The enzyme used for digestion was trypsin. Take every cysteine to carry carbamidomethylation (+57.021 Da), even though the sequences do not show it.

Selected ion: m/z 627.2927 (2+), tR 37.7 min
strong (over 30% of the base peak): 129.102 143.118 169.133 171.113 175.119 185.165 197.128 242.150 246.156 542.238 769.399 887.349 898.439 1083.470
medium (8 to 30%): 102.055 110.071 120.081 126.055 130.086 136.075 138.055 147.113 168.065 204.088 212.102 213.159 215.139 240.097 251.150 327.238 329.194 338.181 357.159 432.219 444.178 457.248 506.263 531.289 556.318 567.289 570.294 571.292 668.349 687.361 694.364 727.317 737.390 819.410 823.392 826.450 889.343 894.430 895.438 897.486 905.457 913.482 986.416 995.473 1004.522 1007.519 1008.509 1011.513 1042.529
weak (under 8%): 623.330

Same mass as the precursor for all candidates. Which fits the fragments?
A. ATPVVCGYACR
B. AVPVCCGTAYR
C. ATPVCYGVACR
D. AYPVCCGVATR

Select B (AVPVCCGTAYR).

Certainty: near certain
Fragment matches:
136.075: imm(Y)
143.118: a(2)+
171.113: b(2)+
175.119: y(1)+
338.181: y(2)+
357.159: int(PVC)
444.178: y(7)++
542.238: y(9)++
567.289: y(5)+
727.317: y(6)+
887.349: y(7)+
986.416: y(8)+
1083.470: y(9)+